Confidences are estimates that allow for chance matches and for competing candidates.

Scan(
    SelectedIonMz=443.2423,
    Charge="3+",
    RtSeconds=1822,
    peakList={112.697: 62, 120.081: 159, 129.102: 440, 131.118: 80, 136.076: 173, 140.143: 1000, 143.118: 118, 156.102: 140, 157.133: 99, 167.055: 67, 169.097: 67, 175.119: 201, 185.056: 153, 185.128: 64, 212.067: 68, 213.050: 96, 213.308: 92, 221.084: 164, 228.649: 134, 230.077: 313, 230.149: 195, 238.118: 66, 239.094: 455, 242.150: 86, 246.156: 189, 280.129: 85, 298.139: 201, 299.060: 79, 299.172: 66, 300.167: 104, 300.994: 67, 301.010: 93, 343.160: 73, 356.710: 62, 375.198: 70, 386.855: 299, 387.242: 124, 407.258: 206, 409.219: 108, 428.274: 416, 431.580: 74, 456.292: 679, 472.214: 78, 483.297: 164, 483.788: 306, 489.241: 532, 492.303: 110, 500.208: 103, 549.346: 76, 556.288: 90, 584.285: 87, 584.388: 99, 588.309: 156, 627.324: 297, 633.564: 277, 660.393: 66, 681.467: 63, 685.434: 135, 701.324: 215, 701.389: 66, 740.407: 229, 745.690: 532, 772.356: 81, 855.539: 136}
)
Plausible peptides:
#1 AK(lac)HFALVNEAR, probability 90%
Chemical formula: C59H94N18O17
Calculated monoisotopic mass: 1326.7044 Da
Mass error: +0.5 ppm
Share of listed intensity explained: 19%
Backbone bonds with an ion: 8 of 10
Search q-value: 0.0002
Observed mass: 1326.705 Da
Peak labels: 120.081 -> imm F, 175.119 -> y1, 246.156 -> y2, 375.198 -> y3, 409.219 -> b3, 472.214 -> y4-NH3, 489.241 -> y4, 556.288 -> b4, 588.309 -> y5, 627.324 -> b5, 701.389 -> y6, 740.407 -> b6

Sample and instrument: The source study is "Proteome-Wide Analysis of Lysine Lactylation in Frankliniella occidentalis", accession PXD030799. Sample origin: Frankliniella sp. BIOUG14947-G11. Experimental condition: material: whole insect; extract: anti-lactyllysine immunoaffinity enrichment. The digest was prepared with trypsin. Note that the data were acquired on Q Exactive HF with HCD fragmentation.